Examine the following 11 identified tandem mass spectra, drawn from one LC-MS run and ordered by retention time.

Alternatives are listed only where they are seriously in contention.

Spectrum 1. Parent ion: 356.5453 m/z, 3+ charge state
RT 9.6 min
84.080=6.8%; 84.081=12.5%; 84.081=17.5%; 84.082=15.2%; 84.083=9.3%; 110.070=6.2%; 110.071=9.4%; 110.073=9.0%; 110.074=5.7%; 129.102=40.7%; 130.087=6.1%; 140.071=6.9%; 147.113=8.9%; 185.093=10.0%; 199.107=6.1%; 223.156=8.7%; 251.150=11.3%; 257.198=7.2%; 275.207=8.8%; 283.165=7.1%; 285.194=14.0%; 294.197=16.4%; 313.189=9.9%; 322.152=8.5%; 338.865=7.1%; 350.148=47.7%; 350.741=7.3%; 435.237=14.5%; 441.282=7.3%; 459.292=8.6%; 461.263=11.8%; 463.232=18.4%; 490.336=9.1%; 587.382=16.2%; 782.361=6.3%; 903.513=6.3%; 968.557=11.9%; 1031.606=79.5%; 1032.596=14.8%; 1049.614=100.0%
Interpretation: ETHLPSKKK
Conf.: 99%
Modified residues: none
Theoretical neutral mass: 1066.6135 Da
Protein match: Nucleolar protein 56 (NOP56, O00567)
Residues whose order the peaks leave open: E1-H3, S6-K7
Interpreted peaks: 147.113: y1+ | 275.207: y2+ | 490.336: y4+ | 587.382: y5+ | 294.197: y5++ | 350.741: y6++ | 461.263: b8++ | 129.102: y1-H2O+ | 130.087: y1-NH3+ | 257.198: y2-H2O+ | 285.194: y5-H2O++ | 350.148: b3-H2O+ | 463.232: b4-H2O+ | 903.513: b8-H2O+ | 313.189: internal-PSK | 435.237: internal-HLPS | 441.282: internal-PSKK | 84.081: imm. K-NH3 | 110.071: imm. H

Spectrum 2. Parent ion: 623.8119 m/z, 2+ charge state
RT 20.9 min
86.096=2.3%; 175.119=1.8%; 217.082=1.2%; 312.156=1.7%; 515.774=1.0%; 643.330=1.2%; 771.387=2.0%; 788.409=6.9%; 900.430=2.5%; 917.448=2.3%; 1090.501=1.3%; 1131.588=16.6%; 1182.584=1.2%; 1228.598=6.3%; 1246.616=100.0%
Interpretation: DTIEGAGASGGRR
Conf.: 90%
Modified residues: none
Theoretical neutral mass: 1245.6062 Da
Protein match: DNA repair protein RAD51 homolog 4 (RAD51D, O75771)
Residues whose order the peaks leave open: G5-R12
Interpreted peaks: 175.119: y1+ | 788.409: y9+ | 917.448: y10+ | 515.774: y11++ | 1131.588: y12+ | 217.082: b2+ | 643.330: y7-NH3+ | 771.387: y9-NH3+ | 900.430: y10-NH3+ | 312.156: b3-H2O+ | 1246.616: parent+ | 86.096: imm. L/I

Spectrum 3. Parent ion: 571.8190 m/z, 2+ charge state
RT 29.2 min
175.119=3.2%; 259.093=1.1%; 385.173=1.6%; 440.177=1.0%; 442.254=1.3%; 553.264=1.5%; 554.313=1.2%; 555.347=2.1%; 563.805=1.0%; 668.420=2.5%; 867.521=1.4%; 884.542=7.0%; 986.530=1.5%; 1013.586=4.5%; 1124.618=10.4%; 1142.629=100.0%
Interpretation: EEAQIIQRR
Conf.: 90%
Modified residues: none
Theoretical neutral mass: 1141.6204 Da
Protein match: Something about silencing protein 10 (UTP3, Q9NQZ2)
Residues whose order the peaks leave open: A3-R8
Interpreted peaks: 175.119: y1+ | 884.542: y7+ | 1013.586: y8+ | 259.093: b2+ | 442.254: y3-NH3+ | 668.420: y5-NH3+ | 867.521: y7-NH3+ | 440.177: b4-H2O+ | 553.264: b5-H2O+ | 1142.629: parent+

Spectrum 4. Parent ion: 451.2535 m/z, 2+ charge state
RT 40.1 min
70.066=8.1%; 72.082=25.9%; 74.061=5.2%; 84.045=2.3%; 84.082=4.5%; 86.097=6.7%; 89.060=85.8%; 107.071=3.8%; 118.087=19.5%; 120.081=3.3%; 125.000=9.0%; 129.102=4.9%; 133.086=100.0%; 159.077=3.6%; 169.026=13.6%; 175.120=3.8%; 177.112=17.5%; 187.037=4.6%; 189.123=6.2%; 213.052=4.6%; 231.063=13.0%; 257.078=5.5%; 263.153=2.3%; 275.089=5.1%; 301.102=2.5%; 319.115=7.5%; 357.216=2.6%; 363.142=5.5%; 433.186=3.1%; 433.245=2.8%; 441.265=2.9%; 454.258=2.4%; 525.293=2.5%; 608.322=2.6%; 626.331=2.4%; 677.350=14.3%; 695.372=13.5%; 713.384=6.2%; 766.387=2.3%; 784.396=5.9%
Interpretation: KLDPATSAV
Conf.: 99%
Modified residues: none
Theoretical neutral mass: 900.4916 Da
Protein match: Kelch repeat and BTB domain-containing protein 4 (KBTBD4, Q9NVX7)
Residues whose order the peaks leave open: K1-D3, T6-S7
Interpreted peaks: 118.087: y1+ | 189.123: y2+ | 357.216: b3+ | 454.258: b4+ | 525.293: b5+ | 263.153: b5++ | 713.384: b7+ | 695.372: b7-H2O+ | 70.066: imm. P | 72.082: imm. V | 74.061: imm. T | 84.082: imm. K-NH3 | 86.097: imm. L/I

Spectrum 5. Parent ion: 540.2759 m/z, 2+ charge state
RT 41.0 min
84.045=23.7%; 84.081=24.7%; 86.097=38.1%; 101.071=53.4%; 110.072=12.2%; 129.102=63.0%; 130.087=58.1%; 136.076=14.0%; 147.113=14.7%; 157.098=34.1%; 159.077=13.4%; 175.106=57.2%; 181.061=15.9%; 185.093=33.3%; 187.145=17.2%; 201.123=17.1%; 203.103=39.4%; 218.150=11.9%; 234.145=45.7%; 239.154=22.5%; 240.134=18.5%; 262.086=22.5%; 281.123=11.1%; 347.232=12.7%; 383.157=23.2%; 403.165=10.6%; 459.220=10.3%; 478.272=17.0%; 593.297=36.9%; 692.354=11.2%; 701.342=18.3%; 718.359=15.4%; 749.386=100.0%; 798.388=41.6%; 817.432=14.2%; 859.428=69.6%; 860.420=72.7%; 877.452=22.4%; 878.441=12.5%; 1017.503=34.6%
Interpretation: TTQGVDMISK
Conf.: 99%
Modified residues: none
Theoretical neutral mass: 1078.5329 Da
Protein match: Cytoplasmic dynein 1 heavy chain 1 (DYNC1H1, Q14204)
Residues whose order the peaks leave open: G4-V5
Interpreted peaks: 147.113: y1+ | 234.145: y2+ | 347.232: y3+ | 478.272: y4+ | 593.297: y5+ | 749.386: y7+ | 877.452: y8+ | 203.103: b2+ | 129.102: y1-H2O+ | 130.087: y1-NH3+ | 859.428: y8-H2O+ | 860.420: y8-NH3+ | 185.093: b2-H2O+ | 175.106: a2+ | 157.098: internal-GV | 201.123: internal-IS | 403.165: internal-GVDM | 84.045: imm. Q-NH3 | 84.081: imm. K-NH3 | 86.097: imm. L/I | 101.071: imm. Q

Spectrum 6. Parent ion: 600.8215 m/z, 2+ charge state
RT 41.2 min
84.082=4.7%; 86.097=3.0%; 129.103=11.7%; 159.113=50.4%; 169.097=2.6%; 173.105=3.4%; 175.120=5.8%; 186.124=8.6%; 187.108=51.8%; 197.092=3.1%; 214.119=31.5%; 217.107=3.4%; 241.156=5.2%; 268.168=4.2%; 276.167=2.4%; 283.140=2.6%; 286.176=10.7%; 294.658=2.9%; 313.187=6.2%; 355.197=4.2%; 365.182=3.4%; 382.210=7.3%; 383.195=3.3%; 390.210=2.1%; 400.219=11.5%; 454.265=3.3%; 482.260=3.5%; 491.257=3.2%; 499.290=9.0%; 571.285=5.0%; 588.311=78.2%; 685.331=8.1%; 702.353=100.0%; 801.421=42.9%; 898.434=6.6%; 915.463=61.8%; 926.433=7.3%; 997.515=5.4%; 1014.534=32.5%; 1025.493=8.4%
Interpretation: SVVNVNPTNTR
Conf.: 99%
Modified residues: none
Theoretical neutral mass: 1199.6258 Da
Residues whose order the peaks leave open: S1-V2
Interpreted peaks: 175.120: y1+ | 276.167: y2+ | 390.210: y3+ | 491.257: y4+ | 588.311: y5+ | 294.658: y5++ | 702.353: y6+ | 801.421: y7+ | 915.463: y8+ | 1014.534: y9+ | 187.108: b2+ | 286.176: b3+ | 400.219: b4+ | 499.290: b5+ | 571.285: y5-NH3+ | 685.331: y6-NH3+ | 898.434: y8-NH3+ | 997.515: y9-NH3+ | 169.097: b2-H2O+ | 268.168: b3-H2O+ | 382.210: b4-H2O+ | 383.195: b4-NH3+ | 482.260: b5-NH3+ | 159.113: a2+ | 186.124: internal-VN-CO | 214.119: internal-VN | 313.187: internal-VVN

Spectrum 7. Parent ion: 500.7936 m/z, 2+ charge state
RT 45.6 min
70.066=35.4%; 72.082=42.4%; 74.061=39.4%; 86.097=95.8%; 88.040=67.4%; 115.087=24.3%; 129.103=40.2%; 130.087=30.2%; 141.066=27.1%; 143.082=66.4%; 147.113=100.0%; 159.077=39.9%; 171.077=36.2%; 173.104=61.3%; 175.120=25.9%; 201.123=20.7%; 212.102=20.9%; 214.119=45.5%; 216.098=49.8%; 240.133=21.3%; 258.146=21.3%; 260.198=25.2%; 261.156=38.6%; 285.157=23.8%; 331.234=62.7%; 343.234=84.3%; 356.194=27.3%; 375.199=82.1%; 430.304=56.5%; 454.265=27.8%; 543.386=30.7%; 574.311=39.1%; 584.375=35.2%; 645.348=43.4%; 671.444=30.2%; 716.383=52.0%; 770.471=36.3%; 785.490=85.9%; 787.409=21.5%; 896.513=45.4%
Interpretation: NTNQIVAIK
Conf.: 99%
Modified residues: none
Theoretical neutral mass: 999.5713 Da
Protein match: Cyclin-dependent kinase 7 (CDK7, P50613)
Residues whose order the peaks leave open: N1-T2
Interpreted peaks: 147.113: y1+ | 260.198: y2+ | 331.234: y3+ | 430.304: y4+ | 543.386: y5+ | 671.444: y6+ | 785.490: y7+ | 216.098: b2+ | 129.103: y1-H2O+ | 130.087: y1-NH3+ | 356.194: internal-NQI | 72.082: imm. V | 74.061: imm. T | 86.097: imm. L/I

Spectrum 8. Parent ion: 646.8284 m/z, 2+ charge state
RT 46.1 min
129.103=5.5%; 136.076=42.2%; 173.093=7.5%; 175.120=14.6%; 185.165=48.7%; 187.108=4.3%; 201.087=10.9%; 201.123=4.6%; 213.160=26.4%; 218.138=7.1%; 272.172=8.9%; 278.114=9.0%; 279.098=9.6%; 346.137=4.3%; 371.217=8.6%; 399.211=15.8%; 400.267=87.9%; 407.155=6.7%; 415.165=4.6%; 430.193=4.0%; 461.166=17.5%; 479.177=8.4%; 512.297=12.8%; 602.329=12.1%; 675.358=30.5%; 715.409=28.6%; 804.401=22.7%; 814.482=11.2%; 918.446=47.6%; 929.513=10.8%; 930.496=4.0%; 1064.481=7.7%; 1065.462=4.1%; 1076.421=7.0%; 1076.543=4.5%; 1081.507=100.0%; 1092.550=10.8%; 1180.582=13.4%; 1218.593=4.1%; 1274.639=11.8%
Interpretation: EAYDVLSDPRK
Conf.: 99%
Modified residues: none
Theoretical neutral mass: 1291.6408 Da
Protein match: DnaJ homolog subfamily B member 1 (DNAJB1, P25685)
Residues whose order the peaks leave open: E1-A2, S7-D8, P9-K11
Interpreted peaks: 400.267: y3+ | 602.329: y5+ | 715.409: y6+ | 814.482: y7+ | 929.513: y8+ | 1092.550: y9+ | 201.087: b2+ | 479.177: b4+ | 129.103: y1-H2O+ | 346.137: b3-H2O+ | 461.166: b4-H2O+ | 173.093: a2+ | 136.076: imm. Y
Probable second peptide in the scan: IVYNEYISHR (2+), giving 175.120: y1+ | 213.160: b2+ | 399.211: y3+ | 512.297: y4+ | 675.358: y5+ | 804.401: y6+ | 918.446: y7+ | 1081.507: y8+ | 1180.582: y9+

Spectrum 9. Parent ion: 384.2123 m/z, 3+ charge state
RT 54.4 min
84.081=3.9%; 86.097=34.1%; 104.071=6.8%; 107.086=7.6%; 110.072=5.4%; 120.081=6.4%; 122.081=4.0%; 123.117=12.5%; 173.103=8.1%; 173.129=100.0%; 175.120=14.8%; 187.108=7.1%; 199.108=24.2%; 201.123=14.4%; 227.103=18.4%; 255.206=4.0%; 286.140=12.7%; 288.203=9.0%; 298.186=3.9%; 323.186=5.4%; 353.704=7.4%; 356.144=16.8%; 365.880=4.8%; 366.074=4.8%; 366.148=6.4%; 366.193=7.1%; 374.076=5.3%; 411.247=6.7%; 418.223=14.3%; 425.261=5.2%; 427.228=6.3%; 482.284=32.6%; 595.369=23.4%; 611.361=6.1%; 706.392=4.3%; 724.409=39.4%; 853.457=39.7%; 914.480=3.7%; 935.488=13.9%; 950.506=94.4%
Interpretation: SLPEEIGHLR
Conf.: 99%
Modified residues: none
Theoretical neutral mass: 1149.6142 Da
Protein match: DISP complex protein LRCH3 (LRCH3, Q96II8)
Residues whose order the peaks leave open: S1-L2
Interpreted peaks: 175.120: y1+ | 288.203: y2+ | 425.261: y3+ | 482.284: y4+ | 595.369: y5+ | 298.186: y5++ | 724.409: y6+ | 853.457: y7+ | 427.228: y7++ | 950.506: y8+ | 201.123: b2+ | 706.392: y6-H2O+ | 353.704: y6-H2O++ | 418.223: y7-H2O++ | 173.129: a2+ | 199.108: internal-PE-CO | 227.103: internal-PE | 356.144: internal-PEE | 86.097: imm. L/I | 110.072: imm. H

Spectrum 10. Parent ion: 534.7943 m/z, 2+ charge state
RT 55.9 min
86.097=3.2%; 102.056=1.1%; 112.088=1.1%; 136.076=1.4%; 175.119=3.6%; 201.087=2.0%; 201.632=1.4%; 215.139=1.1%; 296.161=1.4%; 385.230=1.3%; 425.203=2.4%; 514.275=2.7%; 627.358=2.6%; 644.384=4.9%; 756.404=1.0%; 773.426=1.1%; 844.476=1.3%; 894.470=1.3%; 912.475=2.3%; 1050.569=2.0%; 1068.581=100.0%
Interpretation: (pyro)-QLAEIEARR
Conf.: 99%
Modified residues: cyclisation to pyroglutamate on the N-terminus
Theoretical neutral mass: 1067.5724 Da
Residues whose order the peaks leave open: Q1-L2, I5-R8
Interpreted peaks: 175.119: y1+ | 644.384: y5+ | 773.426: y6+ | 844.476: y7+ | 296.161: b3+ | 425.203: b4+ | 894.470: b8+ | 385.230: y3-NH3+ | 514.275: y4-NH3+ | 627.358: y5-NH3+ | 756.404: y6-NH3+ | 1068.581: parent+ | 86.097: imm. L/I | 102.056: imm. E | 112.088: imm. R-NH3

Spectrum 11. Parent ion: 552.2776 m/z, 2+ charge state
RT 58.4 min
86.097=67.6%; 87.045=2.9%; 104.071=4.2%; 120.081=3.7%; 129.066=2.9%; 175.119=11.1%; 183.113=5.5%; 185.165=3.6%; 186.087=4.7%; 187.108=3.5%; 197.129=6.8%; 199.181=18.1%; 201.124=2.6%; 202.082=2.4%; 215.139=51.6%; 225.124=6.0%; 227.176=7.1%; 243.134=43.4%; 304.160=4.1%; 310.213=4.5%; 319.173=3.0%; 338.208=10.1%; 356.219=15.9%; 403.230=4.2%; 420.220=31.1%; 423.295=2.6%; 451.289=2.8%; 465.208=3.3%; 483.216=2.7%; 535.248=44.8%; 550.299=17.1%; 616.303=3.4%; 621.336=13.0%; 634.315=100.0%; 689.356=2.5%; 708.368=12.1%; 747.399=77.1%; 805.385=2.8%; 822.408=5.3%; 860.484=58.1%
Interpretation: (pyro)-QVANSAFVER
Conf.: 90%
Modified residues: cyclisation to pyroglutamate on the N-terminus
Theoretical neutral mass: 1102.5407 Da
Residues whose order the peaks leave open: Q1-A3
Interpreted peaks: 175.119: y1+ | 304.160: y2+ | 403.230: y3+ | 550.299: y4+ | 621.336: y5+ | 708.368: y6+ | 822.408: y7+ | 483.216: b5+ | 805.385: y7-NH3+ | 465.208: b5-H2O+ | 183.113: a2+ | 120.081: imm. F
Probable second peptide in the scan: EIIIVDTSGR (2+), giving 243.134: b2+ | 319.173: y3+ | 356.219: b3+ | 420.220: y4+ | 535.248: y5+ | 634.315: y6+ | 747.399: y7+ | 860.484: y8+

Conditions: Material from Homo sapiens was analysed. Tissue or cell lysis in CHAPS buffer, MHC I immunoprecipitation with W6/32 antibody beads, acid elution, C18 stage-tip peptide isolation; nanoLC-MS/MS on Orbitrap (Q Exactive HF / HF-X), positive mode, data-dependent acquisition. Peptides analyzed as is, no protease digest.